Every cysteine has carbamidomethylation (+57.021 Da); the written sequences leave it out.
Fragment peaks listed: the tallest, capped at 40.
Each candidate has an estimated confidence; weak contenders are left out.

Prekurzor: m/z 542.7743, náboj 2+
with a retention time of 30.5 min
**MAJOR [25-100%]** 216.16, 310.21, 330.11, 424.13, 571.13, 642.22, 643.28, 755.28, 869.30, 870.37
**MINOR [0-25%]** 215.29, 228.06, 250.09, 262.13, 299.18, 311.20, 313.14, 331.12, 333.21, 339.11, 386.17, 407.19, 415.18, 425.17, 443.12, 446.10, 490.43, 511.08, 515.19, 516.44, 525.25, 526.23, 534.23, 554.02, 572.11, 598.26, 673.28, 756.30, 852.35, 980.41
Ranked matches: {"SQNLAFNYK": 0.99}
Molecular formula: C49H73N13O15 | Calculated monoisotopic mass: 1083.5349 Da | Precursor error: -0.8 ppm | Cleavages seen: 6 of 8 | Protein match: RsbT co-antagonist protein RsbRC (rsbRC, O31856) | Location: 48-56 | Measured neutral mass: 1083.534 Da | Residues whose order the peaks leave open: S1-Q2, Y8-K9
Fragment assignments: 216.16 [b2] | 310.21 [y2] | 313.14 [b3-NH3] | 330.11 [b3] | 407.19 [y3-NH3] | 415.18 [a4] | 424.13 [y3] | 443.12 [b4] | 571.13 [y4] | 572.11 [y4 M+1] | 642.22 [y5] | 755.28 [y6] | 756.30 [y6 M+1] | 852.35 [y7-NH3] | 869.30 [y7] | 870.37 [y7 M+1] | 980.41 [y8-NH3]

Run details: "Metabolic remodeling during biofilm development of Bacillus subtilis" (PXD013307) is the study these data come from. The sample derives from Bacillus subtilis subsp. subtilis NCIB 3610 = ATCC 6051 = DSM 10. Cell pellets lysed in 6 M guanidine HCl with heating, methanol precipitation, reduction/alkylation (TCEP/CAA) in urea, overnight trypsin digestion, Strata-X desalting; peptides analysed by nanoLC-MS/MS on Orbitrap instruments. Conditions of this sample: strain: NCIB 3610; material: pellicle biofilm cells; time: 28 h. Digestion was done with trypsin. Fragmentation technique: HCD. Expect fragment mass errors of up to 0.5 m/z.